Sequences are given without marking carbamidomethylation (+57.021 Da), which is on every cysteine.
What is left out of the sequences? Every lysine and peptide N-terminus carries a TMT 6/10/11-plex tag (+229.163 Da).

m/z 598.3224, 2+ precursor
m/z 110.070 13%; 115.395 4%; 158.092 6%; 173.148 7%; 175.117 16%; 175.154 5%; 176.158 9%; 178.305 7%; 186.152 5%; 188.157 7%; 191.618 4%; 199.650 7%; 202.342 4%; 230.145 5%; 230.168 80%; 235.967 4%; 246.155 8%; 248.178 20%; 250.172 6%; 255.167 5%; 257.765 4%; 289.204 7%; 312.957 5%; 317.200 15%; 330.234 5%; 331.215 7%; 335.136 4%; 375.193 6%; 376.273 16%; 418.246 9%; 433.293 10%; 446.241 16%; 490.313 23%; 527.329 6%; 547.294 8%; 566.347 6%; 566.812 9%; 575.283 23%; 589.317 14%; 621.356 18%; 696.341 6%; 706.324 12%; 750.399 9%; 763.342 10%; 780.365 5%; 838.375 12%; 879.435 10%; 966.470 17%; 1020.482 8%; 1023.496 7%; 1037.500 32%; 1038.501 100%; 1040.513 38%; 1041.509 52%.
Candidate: SEEMGGK
Confidence: 99%
Mods: only the fixed ones
Elemental formula: C44[13C]8H88N10[15N]2O17S
Explained intensity: 37%
Bonds covered: 6 of 6
From protein: Microtubule-associated protein 2 (Map2, P20357)
Location: 982-988
Protein's organism: Mus musculus
Order taken from the database: none
Peak identities:
- 230.168: whole tag
- 575.283: b3
- 490.313: y3
- 621.356: y4
- 446.241: b2
- 376.273: y1
- 317.200: b1
- 589.317: precursor-H2O^2
- 706.324: b4
- 433.293: y2
- 763.342: b5
- 879.435: y6
- 750.399: y5
- 418.246: a2
- 547.294: a3
- 289.204: a1

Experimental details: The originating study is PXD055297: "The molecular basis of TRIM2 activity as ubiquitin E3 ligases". Organisms in this study: Homo sapiens and Mus musculus. Sample conditions: method: TMT isobaric labelling, high pH reversed-phase fractionation, nanoLC-MS/MS DDA; fraction: fraction 7. For digestion, trypsin was used. How were the ions fragmented? By HCD.